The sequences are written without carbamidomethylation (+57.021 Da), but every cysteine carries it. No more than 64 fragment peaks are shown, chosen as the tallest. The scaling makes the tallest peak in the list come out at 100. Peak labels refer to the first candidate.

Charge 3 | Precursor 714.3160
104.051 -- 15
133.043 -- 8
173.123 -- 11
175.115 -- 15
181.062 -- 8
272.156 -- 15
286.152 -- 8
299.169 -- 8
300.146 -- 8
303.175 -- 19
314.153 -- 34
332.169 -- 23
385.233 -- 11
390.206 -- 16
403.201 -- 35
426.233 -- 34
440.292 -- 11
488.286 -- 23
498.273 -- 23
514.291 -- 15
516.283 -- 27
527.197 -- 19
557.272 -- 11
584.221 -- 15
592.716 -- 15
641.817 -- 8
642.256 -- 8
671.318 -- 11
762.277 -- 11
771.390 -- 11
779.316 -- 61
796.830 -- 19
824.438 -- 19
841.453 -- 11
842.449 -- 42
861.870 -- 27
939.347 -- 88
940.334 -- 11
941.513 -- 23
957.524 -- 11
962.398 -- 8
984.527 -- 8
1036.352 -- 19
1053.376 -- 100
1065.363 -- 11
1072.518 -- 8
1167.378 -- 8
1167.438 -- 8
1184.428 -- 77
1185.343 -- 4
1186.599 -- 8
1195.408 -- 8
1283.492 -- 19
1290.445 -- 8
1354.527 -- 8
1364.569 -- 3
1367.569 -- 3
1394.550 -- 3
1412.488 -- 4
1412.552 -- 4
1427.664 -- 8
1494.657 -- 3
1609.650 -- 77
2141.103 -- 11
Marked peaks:
303.175 → y3
390.206 → y4
779.316 → y7
939.347 → y8
1053.376 → y9
527.197 → y9 2+
332.169 → b3
403.201 → b4
516.283 → b5
842.449 → b9
941.513 → b10
286.152 → y3-NH3
762.277 → y7-NH3
1036.352 → y9-NH3
314.153 → b3-H2O
498.273 → b5-H2O
824.438 → b9-H2O
426.233 → int(PTGAV)
104.051 → Imm-M
133.043 → Imm-C(cam)
First choice: MSLALPTGAVM[Oxidation]NCCDNSGAR
Estimated confidence: about even
Competing matches: MSLALP[Oxidation]TGAVMNCCDNSGAR (about even)
Observed mass: 2139.926 Da

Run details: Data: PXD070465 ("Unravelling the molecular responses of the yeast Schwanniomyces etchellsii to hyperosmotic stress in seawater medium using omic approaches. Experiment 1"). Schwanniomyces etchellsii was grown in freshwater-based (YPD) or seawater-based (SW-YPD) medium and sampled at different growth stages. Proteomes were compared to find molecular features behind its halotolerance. Sample conditions: organism: Schwanniomyces etchellsii; strain: CECT 11406; material: yeast cells. enzyme=trypsin. Data were collected on TripleTOF 6600+.